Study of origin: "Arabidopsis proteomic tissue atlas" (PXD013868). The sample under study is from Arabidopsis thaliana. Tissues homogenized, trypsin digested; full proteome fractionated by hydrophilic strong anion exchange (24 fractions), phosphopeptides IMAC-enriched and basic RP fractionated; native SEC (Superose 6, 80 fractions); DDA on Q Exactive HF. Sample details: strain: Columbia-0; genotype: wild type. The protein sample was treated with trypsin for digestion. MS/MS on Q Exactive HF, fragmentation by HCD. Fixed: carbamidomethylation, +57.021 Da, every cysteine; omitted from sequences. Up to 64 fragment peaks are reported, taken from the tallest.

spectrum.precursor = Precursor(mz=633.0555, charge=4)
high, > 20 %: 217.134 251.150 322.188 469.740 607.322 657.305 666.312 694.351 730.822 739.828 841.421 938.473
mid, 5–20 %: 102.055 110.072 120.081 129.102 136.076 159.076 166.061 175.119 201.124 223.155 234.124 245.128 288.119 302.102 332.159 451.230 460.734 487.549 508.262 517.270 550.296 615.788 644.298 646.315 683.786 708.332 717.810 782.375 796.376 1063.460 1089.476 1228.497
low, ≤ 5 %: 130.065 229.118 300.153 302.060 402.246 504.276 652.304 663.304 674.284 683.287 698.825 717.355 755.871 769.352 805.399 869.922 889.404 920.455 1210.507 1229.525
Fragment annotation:
175.119	y1 +R
451.230	y3 +FE
550.296	y4 +V
607.322	y5 +G
694.351	y6 +S
841.421	y7 +F
938.473	y8 +P
469.740	y8²⁺
251.150	b2 +IH
322.188	b3 +A
508.262	b4 +W
615.788	b11²⁺
666.312	b12²⁺ +T
739.828	b13²⁺ +M(ox)
796.376	b14²⁺ +I
920.455	y8-H2O
460.734	y8-H2O²⁺
889.404	y16-NH3²⁺
657.305	b12-H2O²⁺
730.822	b13-H2O²⁺
223.155	a2
217.134	PF-CO internal
245.128	PF internal
332.159	PFS internal
102.055	E immonium
110.072	H immonium
120.081	F immonium
Best match: IHAWVQEHGGDTM(ox)IPFSGVFER [near certain, 99%]
Mods: oxidation on M13 | Elemental formula: C114H165N31O33S | Precursor error: +0.9 ppm | Intensity explained: 75% | Backbone bonds with an ion: 13 of 21 | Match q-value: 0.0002 | Species: Arabidopsis thaliana | Neutral mass: 2528.193 Da | Order taken from the database: I1-H2, V5-D11, F20-E21